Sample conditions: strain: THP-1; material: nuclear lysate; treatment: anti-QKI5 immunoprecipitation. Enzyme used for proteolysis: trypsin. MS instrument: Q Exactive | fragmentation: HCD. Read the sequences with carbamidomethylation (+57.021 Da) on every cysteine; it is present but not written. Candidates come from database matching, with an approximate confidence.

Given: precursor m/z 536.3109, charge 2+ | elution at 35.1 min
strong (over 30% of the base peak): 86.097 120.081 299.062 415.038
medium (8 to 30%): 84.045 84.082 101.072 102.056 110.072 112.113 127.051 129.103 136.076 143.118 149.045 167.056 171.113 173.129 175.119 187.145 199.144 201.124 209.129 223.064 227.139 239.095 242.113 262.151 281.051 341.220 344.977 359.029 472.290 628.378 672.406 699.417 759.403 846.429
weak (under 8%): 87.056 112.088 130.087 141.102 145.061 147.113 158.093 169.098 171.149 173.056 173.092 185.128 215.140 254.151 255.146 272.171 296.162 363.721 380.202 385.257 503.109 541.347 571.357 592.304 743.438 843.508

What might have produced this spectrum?
#1 KAEATVIPSR [99%]

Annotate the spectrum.
imm E-H2O = 84.045; imm K-NH3 = 84.082; imm L/I = 86.097; imm E = 102.056; imm R-NH3 = 112.088; y1-NH3 = 158.093; y1 = 175.119; y2 = 262.151; y4 = 472.290; y5 = 571.357; y6 = 672.406; y7 = 743.438

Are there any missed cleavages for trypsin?
Yes, 1; the enzyme did not cut after K1.

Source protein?
Membrane-spanning 4-domains subfamily A member 10 (MS4A10, Q96PG2), residues 2 to 11.